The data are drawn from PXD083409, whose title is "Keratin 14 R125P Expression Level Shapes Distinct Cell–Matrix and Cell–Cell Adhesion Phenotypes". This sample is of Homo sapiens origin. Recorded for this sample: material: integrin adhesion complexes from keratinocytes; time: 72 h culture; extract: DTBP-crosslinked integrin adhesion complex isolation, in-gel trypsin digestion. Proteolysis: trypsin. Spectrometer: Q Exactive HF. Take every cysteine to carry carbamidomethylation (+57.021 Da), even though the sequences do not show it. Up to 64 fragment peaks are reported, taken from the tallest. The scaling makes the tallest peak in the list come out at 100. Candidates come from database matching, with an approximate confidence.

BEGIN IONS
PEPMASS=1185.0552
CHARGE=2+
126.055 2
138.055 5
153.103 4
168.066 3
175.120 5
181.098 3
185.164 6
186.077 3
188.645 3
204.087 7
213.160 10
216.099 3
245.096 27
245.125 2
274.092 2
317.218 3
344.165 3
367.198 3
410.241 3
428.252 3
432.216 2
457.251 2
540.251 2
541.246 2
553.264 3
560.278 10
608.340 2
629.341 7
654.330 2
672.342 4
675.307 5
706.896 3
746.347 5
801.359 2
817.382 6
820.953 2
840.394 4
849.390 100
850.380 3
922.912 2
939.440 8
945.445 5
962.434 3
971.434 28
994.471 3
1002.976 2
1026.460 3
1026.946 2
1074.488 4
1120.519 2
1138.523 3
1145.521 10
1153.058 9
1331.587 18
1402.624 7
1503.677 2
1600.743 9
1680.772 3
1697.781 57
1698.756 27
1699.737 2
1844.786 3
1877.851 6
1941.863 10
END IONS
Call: VLSQPM[+15.9949]PPTAGEAEQAADQQER (0.99)
Modified residues: oxidation on M6; Molecular formula: C97H157N29O38S; Calculated monoisotopic mass: 2368.0965 Da; Precursor mass error: -0.3 ppm; Bonds covered: 17 of 21; Source protein: Hsp70-binding protein 1 (HSPBP1, Q9NZL4); Organism: Homo sapiens; Neutral mass: 2368.096 Da; Order not fixed by the main ion series: V1-L2, S3-Q4, G11-E12, Q20-E21
Peaks accounted for:
y1 175.12
a2 185.16
b2 213.16
SQ internal 216.10
PM[+15.9949] internal 245.10
PPTA internal 367.20
b4-H2O 410.24
b4 428.25
y3 432.22
PM[+15.9949]PPT internal 540.25
PPTAGE internal 553.26
y4 560.28
b6-CH4SO 608.34
b6-H2O 654.33
b6 672.34
y5 675.31
y6 746.35
y7 817.38
y16-H2O^2 840.39
y16^2 849.39
y17^2 922.91
y18-CH4SO^2 939.44
y8 945.45
y18-H2O^2 962.43
y18^2 971.43
y19-H2O^2 1026.46
y19-NH3^2 1026.95
y9 1074.49
y10 1145.52
prec-CH4SO^2 1153.06
y12 1331.59
y13 1402.62
y14 1503.68
y15 1600.74
y16-NH3 1680.77
y16 1697.78
y18 1941.86